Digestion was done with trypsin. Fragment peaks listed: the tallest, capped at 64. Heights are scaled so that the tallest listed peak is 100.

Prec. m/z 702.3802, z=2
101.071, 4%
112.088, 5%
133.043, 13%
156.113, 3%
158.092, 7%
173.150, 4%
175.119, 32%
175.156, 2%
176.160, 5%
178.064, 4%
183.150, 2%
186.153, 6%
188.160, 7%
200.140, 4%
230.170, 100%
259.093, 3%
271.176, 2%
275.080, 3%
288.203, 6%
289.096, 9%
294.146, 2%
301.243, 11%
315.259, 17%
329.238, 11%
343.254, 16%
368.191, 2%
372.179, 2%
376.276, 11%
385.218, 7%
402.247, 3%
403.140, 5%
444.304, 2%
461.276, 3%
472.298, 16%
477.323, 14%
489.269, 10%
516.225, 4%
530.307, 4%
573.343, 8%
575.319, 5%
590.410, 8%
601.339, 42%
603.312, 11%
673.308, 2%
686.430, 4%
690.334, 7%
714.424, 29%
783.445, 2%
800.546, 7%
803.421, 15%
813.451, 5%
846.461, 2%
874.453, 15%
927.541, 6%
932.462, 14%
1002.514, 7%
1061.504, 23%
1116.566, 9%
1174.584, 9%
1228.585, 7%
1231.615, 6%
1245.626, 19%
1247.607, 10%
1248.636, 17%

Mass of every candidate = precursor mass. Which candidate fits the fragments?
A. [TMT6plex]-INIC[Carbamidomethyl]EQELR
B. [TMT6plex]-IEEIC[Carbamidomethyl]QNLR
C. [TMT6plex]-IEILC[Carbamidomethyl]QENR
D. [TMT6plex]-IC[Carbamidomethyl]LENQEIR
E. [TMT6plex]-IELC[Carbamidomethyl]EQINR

Option B, [TMT6plex]-IEEIC[Carbamidomethyl]QNLR.

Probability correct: 0.99
Assignments: {"101.071": "Q immonium", "112.088": "R-NH3 immonium", "133.043": "C(cam) immonium", "158.092": "y1-NH3", "175.119": "y1", "230.170": "cleaved tag", "259.093": "int. EE", "271.176": "y2-NH3", "288.203": "y2", "289.096": "int. C[Carbamidomethyl]Q", "315.259": "a1", "343.254": "b1", "372.179": "int. EEI", "385.218": "y3-NH3", "402.247": "y3", "403.140": "int. C[Carbamidomethyl]QN", "444.304": "a2", "472.298": "b2", "516.225": "int. IC[Carbamidomethyl]QN", "530.307": "y4", "573.343": "a3", "601.339": "b3", "673.308": "y5-NH3", "686.430": "a4", "690.334": "y5", "714.424": "b4", "803.421": "y6", "846.461": "a5", "874.453": "b5", "932.462": "y7", "1002.514": "b6", "1061.504": "y8", "1116.566": "b7"}